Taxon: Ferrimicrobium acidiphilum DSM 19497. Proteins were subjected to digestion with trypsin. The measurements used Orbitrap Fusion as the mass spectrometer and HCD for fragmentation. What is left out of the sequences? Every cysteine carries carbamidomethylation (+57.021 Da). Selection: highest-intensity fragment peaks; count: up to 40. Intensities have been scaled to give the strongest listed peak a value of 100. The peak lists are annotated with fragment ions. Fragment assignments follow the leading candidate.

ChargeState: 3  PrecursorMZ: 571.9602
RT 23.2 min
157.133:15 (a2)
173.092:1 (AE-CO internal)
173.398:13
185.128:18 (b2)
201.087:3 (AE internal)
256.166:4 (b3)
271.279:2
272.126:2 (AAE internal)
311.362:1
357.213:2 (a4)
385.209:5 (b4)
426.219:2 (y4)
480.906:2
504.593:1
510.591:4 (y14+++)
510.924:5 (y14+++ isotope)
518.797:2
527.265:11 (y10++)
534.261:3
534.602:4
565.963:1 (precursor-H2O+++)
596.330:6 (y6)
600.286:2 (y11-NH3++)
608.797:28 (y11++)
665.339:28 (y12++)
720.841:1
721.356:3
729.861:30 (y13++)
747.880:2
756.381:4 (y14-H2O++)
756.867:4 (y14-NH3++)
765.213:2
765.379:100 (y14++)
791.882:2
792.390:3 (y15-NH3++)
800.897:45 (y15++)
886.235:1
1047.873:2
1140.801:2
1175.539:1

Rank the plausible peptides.
LAAEIYGREDGLGHGR
Chance of being right: 0.99